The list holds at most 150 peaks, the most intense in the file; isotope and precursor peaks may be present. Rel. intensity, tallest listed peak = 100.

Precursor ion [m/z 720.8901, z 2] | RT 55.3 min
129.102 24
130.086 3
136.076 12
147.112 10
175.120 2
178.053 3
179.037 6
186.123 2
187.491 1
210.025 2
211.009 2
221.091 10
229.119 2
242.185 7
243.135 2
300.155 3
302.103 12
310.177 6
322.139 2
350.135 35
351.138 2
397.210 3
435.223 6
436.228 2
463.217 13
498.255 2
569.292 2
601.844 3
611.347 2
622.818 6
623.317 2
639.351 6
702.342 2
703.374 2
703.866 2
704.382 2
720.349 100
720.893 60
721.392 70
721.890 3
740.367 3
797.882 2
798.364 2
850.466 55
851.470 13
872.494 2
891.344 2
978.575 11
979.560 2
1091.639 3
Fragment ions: 147.112 [y1]; 310.177 [y2]; 397.210 [y3]; 498.255 [y4]; 569.292 [y5]; 850.466 [y8]; 978.575 [y9]; 1091.639 [y10]; 639.351 [y12++]; 221.091 [b2]; 350.135 [b3]; 463.217 [b4]; 872.494 [b8]; 129.102 [y1-H2O]; 130.086 [y1-NH3]; 601.844 [y11-H2O++]; 322.139 [a3]; 435.223 [a4]; 720.893 [p++]; 242.185 [int. LK]; 243.135 [int. EL]; 300.155 [int. GEL]; 136.076 [imm(Y)]; 351.138 [b3 M+1]; 436.228 [a4 M+1]; 721.392 [p++ M+1]; 721.890 [p++ M+2]; 851.470 [y8 M+1]
Peptide: YGELKPALATSYK
Confidence: 99%
Runners-up: none
Modifications: none | Formula: C67H105N15O20 | Calculated monoisotopic mass: 1439.7660 Da | Protein: Peptide-binding protein (BSQ49_05390, A0A3S6QP48) | Location: 76-88 | Species: Liquorilactobacillus hordei | Stretches of unproven order: P6-L8

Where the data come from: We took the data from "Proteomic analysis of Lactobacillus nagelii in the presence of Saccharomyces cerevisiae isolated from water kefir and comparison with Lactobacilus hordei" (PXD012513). Label-free proteomics of water kefir lactic acid bacteria (Lactobacillus nagelii and Lactobacillus hordei) grown alone or in co-culture with Saccharomyces cerevisiae, to predict metabolic exchange between bacteria and yeast. Cultures were grown in water kefir medium for 10 h in triplicate; this dataset holds a single-culture L. hordei run. Proteolytic enzyme: trypsin. The spectra come from Q Exactive HF, and fragmentation was by HCD.